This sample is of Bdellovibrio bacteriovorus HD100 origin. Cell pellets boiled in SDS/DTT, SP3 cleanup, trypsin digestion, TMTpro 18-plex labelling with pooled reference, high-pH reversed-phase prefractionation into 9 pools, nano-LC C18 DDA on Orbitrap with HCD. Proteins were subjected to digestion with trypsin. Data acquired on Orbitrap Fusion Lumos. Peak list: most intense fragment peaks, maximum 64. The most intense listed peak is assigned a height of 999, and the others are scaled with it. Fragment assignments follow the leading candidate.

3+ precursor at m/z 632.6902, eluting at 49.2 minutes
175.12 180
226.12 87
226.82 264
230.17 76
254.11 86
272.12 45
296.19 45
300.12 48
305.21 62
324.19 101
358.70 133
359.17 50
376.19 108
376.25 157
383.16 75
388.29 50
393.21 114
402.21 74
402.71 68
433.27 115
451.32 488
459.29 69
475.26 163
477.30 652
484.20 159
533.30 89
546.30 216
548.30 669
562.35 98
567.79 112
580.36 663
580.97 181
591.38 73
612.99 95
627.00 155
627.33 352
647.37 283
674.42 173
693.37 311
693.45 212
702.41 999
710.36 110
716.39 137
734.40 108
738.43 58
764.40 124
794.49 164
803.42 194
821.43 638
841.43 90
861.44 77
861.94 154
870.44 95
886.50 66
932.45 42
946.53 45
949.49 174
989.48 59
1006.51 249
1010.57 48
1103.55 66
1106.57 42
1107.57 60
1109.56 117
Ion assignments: 702.41: b(4), 580.36: y(2), 477.30: b(2), 451.32: y(1), 693.45: y(3), 674.42: a(4), 794.49: y(4), 376.25: b(1), 562.35: y(2)-H2O, 254.11: int PSS-H2O, 459.29: b(2)-H2O, 886.50: b(6), 305.21: tag ion, 1010.57: y(6), 272.12: int PSS
Candidate: (tmtpro)-ATPQPSSETLEK(tmtpro)
Confidence in the match: 99%
Next best: none close
Modifications: a TMTpro tag on the N-terminus and a TMTpro tag on K12; Formula: C70[13C]14H140N16[15N]4O28; Calculated monoisotopic mass: 1895.0497 Da; Error: -0.5 ppm; Cleavages seen: 8 of 11; Protein match: DNA-binding domain-containing protein (Bd1814, Q6MM33); Order not shown by the fragments: P3-Q4, P5-S6, S7-E8
Looks chimeric with: (tmtpro)-GADVSSAGQGAFAVNSR, 3+, precursor 633.33. Ions: 175.12: y(1), 376.19: y(3), 433.27: b(2), 475.26: y(4), 546.30: y(5), 548.30: b(3), 647.37: b(4), 693.37: y(6), 734.40: b(5), 764.40: y(7), 821.43: y(8), 949.49: b(8), 1006.51: y(10)